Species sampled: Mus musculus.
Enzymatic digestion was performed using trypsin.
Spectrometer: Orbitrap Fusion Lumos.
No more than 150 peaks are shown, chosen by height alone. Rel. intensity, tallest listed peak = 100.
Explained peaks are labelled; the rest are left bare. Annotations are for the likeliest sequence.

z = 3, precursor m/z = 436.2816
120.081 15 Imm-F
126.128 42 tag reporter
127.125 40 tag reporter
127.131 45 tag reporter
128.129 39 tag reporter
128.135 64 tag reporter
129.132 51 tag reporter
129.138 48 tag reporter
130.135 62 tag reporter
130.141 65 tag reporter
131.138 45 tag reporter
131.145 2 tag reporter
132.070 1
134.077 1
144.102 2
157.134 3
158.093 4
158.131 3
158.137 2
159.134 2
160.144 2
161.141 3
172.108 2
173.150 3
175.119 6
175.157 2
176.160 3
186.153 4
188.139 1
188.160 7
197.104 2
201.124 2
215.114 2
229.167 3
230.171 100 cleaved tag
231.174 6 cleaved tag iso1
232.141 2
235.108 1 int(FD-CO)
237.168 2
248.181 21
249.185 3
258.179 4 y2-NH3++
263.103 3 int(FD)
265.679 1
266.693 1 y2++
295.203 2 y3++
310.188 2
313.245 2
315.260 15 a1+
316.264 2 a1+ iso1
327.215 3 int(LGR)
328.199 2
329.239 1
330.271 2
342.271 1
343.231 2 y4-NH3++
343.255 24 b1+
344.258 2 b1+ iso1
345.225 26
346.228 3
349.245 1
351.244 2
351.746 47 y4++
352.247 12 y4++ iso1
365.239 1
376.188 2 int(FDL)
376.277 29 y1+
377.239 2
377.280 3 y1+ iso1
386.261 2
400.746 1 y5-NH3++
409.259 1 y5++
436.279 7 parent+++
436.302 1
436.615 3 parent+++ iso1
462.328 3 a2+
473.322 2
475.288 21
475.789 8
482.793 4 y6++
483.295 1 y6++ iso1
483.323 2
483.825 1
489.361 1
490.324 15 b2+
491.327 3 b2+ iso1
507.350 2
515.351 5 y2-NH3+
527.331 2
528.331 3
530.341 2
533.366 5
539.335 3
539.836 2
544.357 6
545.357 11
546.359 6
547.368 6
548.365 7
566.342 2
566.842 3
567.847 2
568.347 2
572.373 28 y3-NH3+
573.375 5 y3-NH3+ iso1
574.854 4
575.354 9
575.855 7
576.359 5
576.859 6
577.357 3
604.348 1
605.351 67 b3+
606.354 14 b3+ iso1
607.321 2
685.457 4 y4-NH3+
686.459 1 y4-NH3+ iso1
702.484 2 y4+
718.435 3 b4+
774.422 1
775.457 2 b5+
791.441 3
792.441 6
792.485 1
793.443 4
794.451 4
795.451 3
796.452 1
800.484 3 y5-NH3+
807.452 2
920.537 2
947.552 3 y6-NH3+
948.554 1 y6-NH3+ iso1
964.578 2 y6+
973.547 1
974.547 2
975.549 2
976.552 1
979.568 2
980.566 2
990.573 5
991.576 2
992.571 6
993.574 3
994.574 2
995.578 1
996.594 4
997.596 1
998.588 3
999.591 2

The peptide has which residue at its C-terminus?
Lysine [K].

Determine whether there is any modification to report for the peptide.
Yes. Modification list: a TMT 6/10/11-plex tag on the N-terminus and a TMT 6/10/11-plex tag on K7.

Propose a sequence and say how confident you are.
[+229.1629]-IFDLGRK[+229.1629] [almost certain, 99%]